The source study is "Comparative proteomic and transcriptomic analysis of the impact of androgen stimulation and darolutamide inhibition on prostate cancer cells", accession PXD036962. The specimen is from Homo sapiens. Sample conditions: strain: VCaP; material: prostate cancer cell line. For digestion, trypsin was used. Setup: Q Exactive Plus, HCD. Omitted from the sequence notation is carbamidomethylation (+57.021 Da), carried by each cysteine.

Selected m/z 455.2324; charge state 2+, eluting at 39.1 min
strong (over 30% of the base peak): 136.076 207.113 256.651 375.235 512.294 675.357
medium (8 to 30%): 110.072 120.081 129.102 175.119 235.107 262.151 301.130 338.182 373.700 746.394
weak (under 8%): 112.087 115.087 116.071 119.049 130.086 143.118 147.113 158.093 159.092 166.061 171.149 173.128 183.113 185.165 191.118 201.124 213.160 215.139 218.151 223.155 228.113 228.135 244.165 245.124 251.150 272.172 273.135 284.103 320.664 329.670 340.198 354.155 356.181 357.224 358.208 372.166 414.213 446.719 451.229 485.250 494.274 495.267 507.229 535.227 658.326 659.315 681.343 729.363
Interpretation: YAYHLSR
Chance of being right: 99%
Competing matches: n/a
Mods: none
Theoretical neutral mass: 908.4505 Da
Precursor mass error: -0.2 ppm
Share of listed intensity explained: 82%
Backbone bonds with an ion: 6 of 6
Protein match: Dipeptidyl peptidase 3 (DPP3, Q9NY33)
Protein's organism: Homo sapiens
Observed mass: 908.450 Da
Termini: one end was not made by the enzyme
Fragment matches:
175.119  y1
262.151  y2
375.235  y3
512.294  y4
256.651  y4++
675.357  y5
338.182  y5++
746.394  y6
373.700  y6++
235.107  b2
535.227  b4
158.093  y1-NH3
245.124  y2-NH3
357.224  y3-H2O
358.208  y3-NH3
495.267  y4-NH3
658.326  y5-NH3
329.670  y5-NH3++
729.363  y6-NH3
207.113  a2
446.719  precursor-NH3++
173.128  int(LS-CO)
183.113  int(LS-H2O)
201.124  int(LS)
223.155  int(HL-CO)
251.150  int(HL)
273.135  int(YH-CO)
301.130  int(YH)
372.166  int(AYH)
414.213  int(YHL)
485.250  int(AYHL)
110.072  imm H
112.087  imm R-NH3
136.076  imm Y